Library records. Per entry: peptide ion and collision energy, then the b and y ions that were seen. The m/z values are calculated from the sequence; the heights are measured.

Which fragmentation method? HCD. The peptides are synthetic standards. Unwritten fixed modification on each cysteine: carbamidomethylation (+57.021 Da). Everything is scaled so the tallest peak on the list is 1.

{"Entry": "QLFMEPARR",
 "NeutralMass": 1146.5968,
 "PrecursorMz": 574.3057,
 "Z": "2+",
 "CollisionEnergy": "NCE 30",
 "x": [175.119,242.150,250.159,389.218,453.734,499.310,759.393,906.461,973.492],
 "h": [1.00,0.39,0.17,0.10,0.35,0.49,0.14,0.46,0.19],
 "assignment": ["y1","b2","y4^2+","b3","y7^2+","y4","y6","y7","b8"]}

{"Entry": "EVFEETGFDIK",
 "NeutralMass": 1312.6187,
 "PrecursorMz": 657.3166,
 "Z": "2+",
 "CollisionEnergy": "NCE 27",
 "x": [147.113,229.118,260.197,340.684,375.224,376.187,405.206,469.727,505.229,522.292,543.261,579.314,592.795,634.272,680.361,735.320,809.404,938.447,1054.436,1085.515,1184.583],
 "h": [0.12,0.47,0.23,0.01,0.13,0.08,0.01,0.01,0.05,0.06,0.35,0.37,0.02,0.03,0.58,0.01,0.78,0.60,0.01,1.00,0.01],
 "assignment": ["y1","b2","y2","y6^2+","y3","b3","y7^2+","y8^2+","b4","y4","y9^2+","y5","y10^2+","b5","y6","b6","y7","y8","b9","y9","y10"]}

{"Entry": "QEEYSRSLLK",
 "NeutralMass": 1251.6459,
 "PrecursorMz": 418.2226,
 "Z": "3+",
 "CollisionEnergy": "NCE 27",
 "x": [147.113,230.660,258.108,260.197,308.711,352.227,373.281,433.758,440.693,460.313,497.235,498.280,553.777,562.801,616.414,703.446,993.464],
 "h": [0.55,0.01,0.03,0.16,0.10,0.71,0.02,1.00,0.01,0.08,0.01,0.86,0.33,0.23,0.01,0.06,0.01],
 "assignment": ["y1","y4^2+","b2","y2","y5^2+","y6^2+","y3","y7^2+","b7^2+","y4","b8^2+","y8^2+","b9^2+","y9^2+","y5","y6","b8"]}

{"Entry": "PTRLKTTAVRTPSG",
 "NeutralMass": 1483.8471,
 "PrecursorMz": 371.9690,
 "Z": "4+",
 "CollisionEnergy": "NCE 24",
 "x": [163.071,199.108,260.124,290.512,298.698,349.221,375.568,399.745,409.251,435.264,441.602,470.612,517.273,596.388,613.372,616.341,697.436],
 "h": [0.04,0.02,0.03,0.03,0.06,0.09,0.22,0.07,1.00,0.18,0.08,0.59,0.12,0.09,0.07,0.06,0.02],
 "assignment": ["y2","b2","y3","b8^3+","b5^2+","b6^2+","b10^3+","b7^2+","b11^3+","b8^2+","b12^3+","b13^3+","y5","b5","b11^2+","y6","b6"]}

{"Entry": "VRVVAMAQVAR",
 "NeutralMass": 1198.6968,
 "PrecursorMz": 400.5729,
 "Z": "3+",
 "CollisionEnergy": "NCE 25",
 "x": [175.119,246.156,263.179,345.224,355.245,454.314,472.771,473.283,525.351,544.320,656.391,675.361,727.428,855.487],
 "h": [0.38,0.25,0.03,0.60,0.03,0.09,0.03,0.73,1.00,0.71,0.77,0.10,0.25,0.13],
 "assignment": ["y1","y2","b5^2+","y3","b3","b4","y9^2+","y4","b5","y5","b6","y6","b7","b8"]}

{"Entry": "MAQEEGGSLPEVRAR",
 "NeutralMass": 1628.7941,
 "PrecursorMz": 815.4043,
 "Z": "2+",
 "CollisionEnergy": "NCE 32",
 "x": [175.119,203.085,246.156,331.143,402.257,460.186,492.783,501.326,521.294,585.815,589.229,646.250,650.336,714.365,727.421,749.884,790.304,840.505,903.388,1041.580,1170.623,1299.665,1384.653,1427.724,1455.690],
 "h": [0.89,0.24,0.22,0.39,0.08,0.30,0.15,0.62,1.00,0.76,0.18,0.08,0.27,0.43,0.56,0.37,0.12,0.11,0.12,0.29,0.14,0.19,0.12,0.14,0.13],
 "assignment": ["y1","b2","y2","b3","y3","b4","y9^2+","y4","y10^2+","y11^2+","b5","b6","y12^2+","y13^2+","y6","y14^2+","b8","y7","b9","y10","y11","y12","b13","y13","b14"]}

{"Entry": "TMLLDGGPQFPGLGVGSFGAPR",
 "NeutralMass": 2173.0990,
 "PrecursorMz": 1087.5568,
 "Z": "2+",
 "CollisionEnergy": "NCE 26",
 "x": [233.095,272.172,346.180,400.230,691.352,743.894,847.442,1060.513,1114.600,1261.669,1486.780,1543.802,1600.823,1715.850],
 "h": [0.05,0.15,0.13,0.04,0.18,0.11,0.16,0.17,1.00,0.16,0.20,0.11,0.05,0.07],
 "assignment": ["b2","y2","b3","y4","y7","y15^2+","y9","b10","y12","y13","y15","y16","y17","y18"]}

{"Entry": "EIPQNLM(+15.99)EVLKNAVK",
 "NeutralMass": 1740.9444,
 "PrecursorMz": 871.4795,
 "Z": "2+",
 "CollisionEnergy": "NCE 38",
 "x": [147.113,243.134,246.181,317.218,431.261,559.356,672.440,701.890,713.374,750.416,771.509,842.408,900.551,1047.587,1160.671,1274.714],
 "h": [1.00,0.34,0.56,0.43,0.96,0.90,0.73,0.16,0.14,0.72,0.59,0.14,0.68,0.46,0.23,0.39],
 "assignment": ["y1","b2","y2","y3","y4","y5","y6","y12^2+","b12^2+","y13^2+","y7","b7","y8","y9","y10","y11"]}

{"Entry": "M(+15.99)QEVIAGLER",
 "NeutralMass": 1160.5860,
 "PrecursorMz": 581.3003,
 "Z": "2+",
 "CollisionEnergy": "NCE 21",
 "x": [175.119,276.101,304.162,405.144,417.246,474.267,504.212,507.783,545.304,617.296,658.388,688.333,745.355,757.457,858.439,886.499,987.482,1014.558],
 "h": [0.08,0.77,0.13,0.54,0.05,0.52,0.69,0.02,0.85,0.36,1.00,0.22,0.04,0.69,0.06,0.78,0.04,0.06],
 "assignment": ["y1","b2","y2","b3","y3","y4","b4","y9^2+","y5","b5","y6","b6","b7","y7","b8","y8","b9","y9"]}

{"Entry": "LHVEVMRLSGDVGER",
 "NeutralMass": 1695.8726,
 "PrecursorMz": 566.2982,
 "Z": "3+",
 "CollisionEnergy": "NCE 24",
 "x": [175.119,251.150,350.219,460.251,479.261,489.781,494.762,533.297,560.282,575.278,578.330,609.817,619.322,632.300,674.338,723.872,761.888,792.402],
 "h": [0.06,0.37,0.11,0.06,0.01,0.01,0.01,0.01,0.15,0.02,0.01,0.07,0.04,0.01,0.32,1.00,0.03,0.04],
 "assignment": ["y1","b2","b3","y4","b4","b8^2+","y9^2+","b9^2+","y10^2+","y5","b5","y11^2+","b11^2+","y6","y12^2+","y13^2+","b14^2+","y14^2+"]}